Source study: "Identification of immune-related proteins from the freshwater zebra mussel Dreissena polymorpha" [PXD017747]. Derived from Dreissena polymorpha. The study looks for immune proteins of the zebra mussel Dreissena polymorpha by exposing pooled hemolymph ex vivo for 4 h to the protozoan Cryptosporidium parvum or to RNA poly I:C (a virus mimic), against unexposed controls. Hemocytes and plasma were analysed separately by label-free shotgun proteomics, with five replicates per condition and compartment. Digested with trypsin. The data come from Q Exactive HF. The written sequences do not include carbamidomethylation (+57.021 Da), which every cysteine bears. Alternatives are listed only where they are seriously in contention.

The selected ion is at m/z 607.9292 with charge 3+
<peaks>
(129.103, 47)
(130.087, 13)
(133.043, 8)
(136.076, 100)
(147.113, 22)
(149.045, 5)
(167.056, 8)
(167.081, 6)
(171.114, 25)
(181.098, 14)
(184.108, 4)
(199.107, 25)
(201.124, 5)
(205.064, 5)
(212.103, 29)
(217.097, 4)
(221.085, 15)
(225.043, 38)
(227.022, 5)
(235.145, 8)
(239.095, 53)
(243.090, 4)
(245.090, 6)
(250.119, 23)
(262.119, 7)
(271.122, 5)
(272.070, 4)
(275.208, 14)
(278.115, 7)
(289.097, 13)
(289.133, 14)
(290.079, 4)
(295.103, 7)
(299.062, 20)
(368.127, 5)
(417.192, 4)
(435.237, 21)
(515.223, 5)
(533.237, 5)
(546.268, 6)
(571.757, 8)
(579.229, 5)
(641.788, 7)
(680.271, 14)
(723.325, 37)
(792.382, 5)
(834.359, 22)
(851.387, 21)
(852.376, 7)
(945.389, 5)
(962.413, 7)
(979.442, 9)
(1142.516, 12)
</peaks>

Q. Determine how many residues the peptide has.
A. Peptide length = 14 residues.

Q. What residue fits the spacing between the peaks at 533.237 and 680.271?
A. A gap of 147.034 fits methionine (M) with oxidation, residue mass 147.035.

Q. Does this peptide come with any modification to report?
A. Yes, it carries oxidation on M6.

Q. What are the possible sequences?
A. TPNYGM[Oxidation]YQQCQCKK - 0.99

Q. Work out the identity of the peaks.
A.
y(1) 147.11
y(2) 275.21
y(3) 435.24
y(5) 723.33
y(6) 851.39
y(7) 979.44
y(8) 1142.52
y(8) 2+ 571.76
b(2) 199.11
b(5) 533.24
b(6) 680.27
y(1)-H2O 129.10
y(1)-NH3 130.09
y(4)-NH3 546.27
y(6)-NH3 834.36
y(7)-NH3 962.41
b(2)-H2O 181.10
b(5)-H2O 515.22
a(2) 171.11
int. PN-CO 184.11
int. GM[Oxidation] 205.06
int. PN 212.10
int. NY-CO 250.12
int. NY 278.12
int. QC 289.10
int. CK 289.13
int. YGM[Oxidation] 368.13
int. QCK 417.19
imm. C(cam) 133.04
imm. Y 136.08

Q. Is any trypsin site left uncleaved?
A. The chain stayed uncut after K13, which makes 1.